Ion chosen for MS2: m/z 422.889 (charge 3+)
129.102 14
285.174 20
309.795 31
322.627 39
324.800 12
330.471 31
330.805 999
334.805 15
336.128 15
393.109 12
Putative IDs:
1. (pyro)-QIMKEIQEHK 0.60
Neutral mass: 1265.645 Da
Fragment ions: y1-H2O = 129.102

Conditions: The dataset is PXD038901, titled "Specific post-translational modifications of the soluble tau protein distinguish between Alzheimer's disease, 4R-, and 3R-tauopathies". Sample species: Homo sapiens. The study asks whether post-translational modifications of soluble and aggregated tau distinguish Alzheimer's disease, 4R-tauopathies and 3R-tauopathies. Post mortem cortex from Alzheimer's disease, corticobasal degeneration, Pick's disease, frontotemporal lobar degeneration and non-demented control donors was split into sarkosyl-soluble and sarkosyl-insoluble fractions. These were analysed by untargeted and targeted LC-MS/MS. Experimental condition: material: post mortem brain cortex. Proteins were cut into peptides with trypsin. Spectra were acquired by HCD fragmentation; the instrument was Orbitrap Fusion Lumos.